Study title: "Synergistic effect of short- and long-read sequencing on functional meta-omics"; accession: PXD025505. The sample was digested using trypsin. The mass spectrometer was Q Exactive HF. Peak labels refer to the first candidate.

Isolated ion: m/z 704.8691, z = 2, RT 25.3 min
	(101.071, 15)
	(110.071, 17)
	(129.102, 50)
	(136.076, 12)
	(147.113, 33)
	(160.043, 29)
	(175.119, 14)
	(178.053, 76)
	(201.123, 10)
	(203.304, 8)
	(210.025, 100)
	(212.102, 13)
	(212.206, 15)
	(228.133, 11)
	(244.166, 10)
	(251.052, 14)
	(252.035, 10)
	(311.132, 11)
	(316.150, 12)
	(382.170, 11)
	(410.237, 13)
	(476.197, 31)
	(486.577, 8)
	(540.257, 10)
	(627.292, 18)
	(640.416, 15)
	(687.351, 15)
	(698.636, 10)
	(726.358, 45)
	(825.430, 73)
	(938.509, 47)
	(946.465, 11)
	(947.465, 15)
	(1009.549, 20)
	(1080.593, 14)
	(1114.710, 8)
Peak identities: y1 at 175.119, y5 at 540.257, y6 at 627.292, y7 at 726.358, y8 at 825.430, y9 at 938.509, y10 at 1009.549, y11 at 1080.593, b4-H2O at 311.132, b5-H2O at 382.170, immonium H at 110.071
Proposed sequence: EAGAAAIVVSNHGGR 99%
Modified residues: none
Theoretical neutral mass: 1407.7219 Da
Precursor mass error: +1.3 ppm
Bond coverage: 8 of 14
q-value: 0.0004
Neutral mass: 1407.724 Da